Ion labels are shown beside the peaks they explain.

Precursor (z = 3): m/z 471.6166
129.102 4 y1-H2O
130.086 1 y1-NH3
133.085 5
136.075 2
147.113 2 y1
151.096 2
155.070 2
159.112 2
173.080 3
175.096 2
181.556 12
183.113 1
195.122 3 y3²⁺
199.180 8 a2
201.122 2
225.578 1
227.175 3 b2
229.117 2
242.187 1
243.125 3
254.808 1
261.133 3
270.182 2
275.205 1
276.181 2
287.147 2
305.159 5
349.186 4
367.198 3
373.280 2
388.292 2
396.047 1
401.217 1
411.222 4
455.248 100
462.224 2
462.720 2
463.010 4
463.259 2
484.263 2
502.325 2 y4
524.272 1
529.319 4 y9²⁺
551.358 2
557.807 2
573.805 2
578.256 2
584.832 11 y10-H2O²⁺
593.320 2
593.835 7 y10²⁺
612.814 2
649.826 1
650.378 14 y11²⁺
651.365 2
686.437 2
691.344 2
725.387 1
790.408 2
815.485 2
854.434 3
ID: ILELQVQSILEK (95%)
PTMs: none | Molecular formula: C64H113N15O20 | Share of listed intensity explained: 22% | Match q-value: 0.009 | From protein: Interferon-induced helicase C domain-containing protein 1 (Ifih1, Q8R5F7) | Protein's organism: Mus musculus | Precursor neutral mass: 1411.828 Da

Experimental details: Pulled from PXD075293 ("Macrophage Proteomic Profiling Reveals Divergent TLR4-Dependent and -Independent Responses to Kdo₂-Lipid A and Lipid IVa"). The sample comes from Mus musculus. Sample conditions: strain: immortalized bone-marrow-derived macrophages (iBMDM); material: cells; genotype: AOAH knockout; treatment: Pam3CSK4 priming then transfected Kdo2-lipid A (double stimulation); time: 6 h priming then 24 h transfection. Digestion: trypsin. Setup: LTQ Orbitrap Elite, HCD.